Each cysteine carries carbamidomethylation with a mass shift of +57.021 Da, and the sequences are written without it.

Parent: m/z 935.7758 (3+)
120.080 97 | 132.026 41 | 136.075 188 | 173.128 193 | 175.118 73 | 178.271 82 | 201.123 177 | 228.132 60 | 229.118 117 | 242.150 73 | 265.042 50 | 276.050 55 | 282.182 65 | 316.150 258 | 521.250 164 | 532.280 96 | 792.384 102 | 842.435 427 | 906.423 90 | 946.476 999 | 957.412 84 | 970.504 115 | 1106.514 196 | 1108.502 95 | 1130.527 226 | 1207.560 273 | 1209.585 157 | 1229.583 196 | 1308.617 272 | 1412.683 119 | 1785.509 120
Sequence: SLDISYDEQLGYLTTCPTNIGTGMR, probability 90%
PTMs: only the fixed ones | Molecular formula: C119H189N31O43S2 | Calculated monoisotopic mass: 2804.2997 Da | Precursor mass error: +2.1 ppm | Matched intensity: 58% | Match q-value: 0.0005 | Measured neutral mass: 2804.306 Da | Residues whose order the peaks leave open: S1-L2, I4-L13, P17-I20, G21-M24
Peak annotations: y1 175.118 | y5 521.250 | y9 946.476 | y10 1106.514 | y11 1207.560 | y12 1308.617 | b2 201.123 | b3 316.150 | a2 173.128 | int(NI) 228.132 | int(LD) 229.118 | int(QL) 242.150 | imm Y 136.075

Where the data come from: The sample was prepared from Staphylococcus aureus. Digestion protease: trypsin. Instrument: Orbitrap Fusion Lumos.